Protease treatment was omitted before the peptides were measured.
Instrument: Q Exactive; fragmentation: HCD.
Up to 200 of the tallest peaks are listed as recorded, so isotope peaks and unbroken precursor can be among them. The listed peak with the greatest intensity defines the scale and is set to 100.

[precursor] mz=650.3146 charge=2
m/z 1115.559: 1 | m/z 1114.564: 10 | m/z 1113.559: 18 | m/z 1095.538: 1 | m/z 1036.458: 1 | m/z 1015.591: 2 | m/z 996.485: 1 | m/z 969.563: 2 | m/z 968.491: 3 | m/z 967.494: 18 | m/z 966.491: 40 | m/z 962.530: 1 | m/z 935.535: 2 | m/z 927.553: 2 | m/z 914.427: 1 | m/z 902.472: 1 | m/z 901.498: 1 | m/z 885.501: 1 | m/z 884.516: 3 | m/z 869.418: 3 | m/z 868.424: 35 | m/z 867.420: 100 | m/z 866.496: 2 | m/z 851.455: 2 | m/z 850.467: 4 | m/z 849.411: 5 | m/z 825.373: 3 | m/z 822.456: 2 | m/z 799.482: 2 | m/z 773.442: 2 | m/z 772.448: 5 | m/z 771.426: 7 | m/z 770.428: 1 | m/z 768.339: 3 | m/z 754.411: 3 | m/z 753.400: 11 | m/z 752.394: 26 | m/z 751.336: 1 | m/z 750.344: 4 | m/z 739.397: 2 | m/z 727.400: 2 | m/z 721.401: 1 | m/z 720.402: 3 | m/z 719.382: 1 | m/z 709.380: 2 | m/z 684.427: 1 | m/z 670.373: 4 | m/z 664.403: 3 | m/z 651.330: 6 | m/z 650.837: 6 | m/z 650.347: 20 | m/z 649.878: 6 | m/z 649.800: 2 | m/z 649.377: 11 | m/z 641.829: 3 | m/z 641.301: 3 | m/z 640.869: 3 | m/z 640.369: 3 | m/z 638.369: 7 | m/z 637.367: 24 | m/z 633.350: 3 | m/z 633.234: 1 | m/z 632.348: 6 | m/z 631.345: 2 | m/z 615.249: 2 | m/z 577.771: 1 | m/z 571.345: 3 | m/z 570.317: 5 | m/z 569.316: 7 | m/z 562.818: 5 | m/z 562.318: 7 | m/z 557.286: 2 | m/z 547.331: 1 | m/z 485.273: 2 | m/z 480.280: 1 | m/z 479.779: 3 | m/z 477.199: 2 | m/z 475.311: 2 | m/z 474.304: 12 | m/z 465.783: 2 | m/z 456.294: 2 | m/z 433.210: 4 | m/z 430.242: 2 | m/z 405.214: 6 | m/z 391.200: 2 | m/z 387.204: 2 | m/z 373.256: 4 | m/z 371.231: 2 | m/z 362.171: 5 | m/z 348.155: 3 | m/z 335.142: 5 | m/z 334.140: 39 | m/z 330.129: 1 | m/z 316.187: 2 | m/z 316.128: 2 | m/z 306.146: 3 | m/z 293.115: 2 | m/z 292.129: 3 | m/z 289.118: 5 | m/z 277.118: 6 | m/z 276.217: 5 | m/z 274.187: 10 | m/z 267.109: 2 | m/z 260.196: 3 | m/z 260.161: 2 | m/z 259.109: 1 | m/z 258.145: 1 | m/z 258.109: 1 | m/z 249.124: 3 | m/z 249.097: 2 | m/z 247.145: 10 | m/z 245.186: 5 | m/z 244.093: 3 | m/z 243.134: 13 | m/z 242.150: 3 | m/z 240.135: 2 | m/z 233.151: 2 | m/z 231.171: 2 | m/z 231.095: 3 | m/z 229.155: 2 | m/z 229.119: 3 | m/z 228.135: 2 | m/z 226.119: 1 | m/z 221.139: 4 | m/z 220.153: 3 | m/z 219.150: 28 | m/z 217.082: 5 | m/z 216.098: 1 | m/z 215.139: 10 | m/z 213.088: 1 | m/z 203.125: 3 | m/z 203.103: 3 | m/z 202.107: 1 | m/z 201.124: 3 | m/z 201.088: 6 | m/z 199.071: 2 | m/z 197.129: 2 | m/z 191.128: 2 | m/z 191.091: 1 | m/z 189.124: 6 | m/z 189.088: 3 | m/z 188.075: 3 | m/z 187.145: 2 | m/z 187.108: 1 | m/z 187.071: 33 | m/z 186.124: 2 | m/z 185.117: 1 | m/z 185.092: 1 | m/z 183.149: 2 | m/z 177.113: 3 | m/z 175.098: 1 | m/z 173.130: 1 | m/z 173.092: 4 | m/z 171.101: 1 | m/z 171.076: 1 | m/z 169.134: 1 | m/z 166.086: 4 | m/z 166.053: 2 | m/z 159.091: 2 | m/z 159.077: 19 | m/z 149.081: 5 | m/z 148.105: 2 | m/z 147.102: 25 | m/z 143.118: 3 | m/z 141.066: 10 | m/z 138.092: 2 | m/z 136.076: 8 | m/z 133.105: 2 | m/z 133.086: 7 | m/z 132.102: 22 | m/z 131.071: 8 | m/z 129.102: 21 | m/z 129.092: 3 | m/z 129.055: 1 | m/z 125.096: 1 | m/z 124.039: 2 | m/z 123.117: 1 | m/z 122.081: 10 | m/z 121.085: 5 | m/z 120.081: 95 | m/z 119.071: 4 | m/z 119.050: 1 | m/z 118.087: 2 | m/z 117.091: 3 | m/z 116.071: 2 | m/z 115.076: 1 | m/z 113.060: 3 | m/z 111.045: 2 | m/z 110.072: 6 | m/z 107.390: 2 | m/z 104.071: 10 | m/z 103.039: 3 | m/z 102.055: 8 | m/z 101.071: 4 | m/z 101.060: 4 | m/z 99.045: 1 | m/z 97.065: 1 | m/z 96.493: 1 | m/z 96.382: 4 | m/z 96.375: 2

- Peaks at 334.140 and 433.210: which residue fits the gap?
  The two peaks differ by 99.070; this matches valine (V), residue mass 99.068.

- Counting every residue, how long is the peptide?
  The peptide has 11 residues.

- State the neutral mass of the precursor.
  Subtract 1.00728 from the m/z and multiply the result by 2: 1298.615 Da.

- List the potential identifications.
  GEFVDDYTVRV
ID confidence: high

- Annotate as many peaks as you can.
  102.055 immonium E
118.087 y1
120.081 immonium F
121.085 immonium F iso1
136.076 immonium Y
159.077 a2
173.130 internal-TV-CO
187.071 b2
188.075 b2 iso1
201.124 internal-TV
219.150 internal-FV-CO
220.153 internal-FV-CO iso1
247.145 internal-FV
249.124 internal-EF-CO
259.109 internal-EF-H2O
274.187 y2
277.118 internal-EF
306.146 a3
316.128 b3-H2O
330.129 internal-VDD
334.140 b3
335.142 b3 iso1
362.171 internal-FVD
373.256 y3
405.214 a4
433.210 b4
456.294 y4-H2O
474.304 y4
475.311 y4 iso1
477.199 internal-FVDD
557.286 y9++
637.367 y5
638.369 y5 iso1
752.394 y6
753.400 y6 iso1
849.411 y7-H2O
867.420 y7
868.424 y7 iso1
966.491 y8
967.494 y8 iso1
968.491 y8 iso2
1095.538 y9-H2O
1113.559 y9
1114.564 y9 iso1
1115.559 y9 iso2

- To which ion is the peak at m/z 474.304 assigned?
  The identity of the m/z 474.304 peak is y4: the last 4 residues (TVRV), charge 1+.

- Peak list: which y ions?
  y1, y2, y3, y4, y5, y6, y7, y8 and y9.

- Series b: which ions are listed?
  b2, b3 and b4.

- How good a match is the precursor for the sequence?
  The theoretical m/z is 650.3144, which gives an error of +0.3 ppm.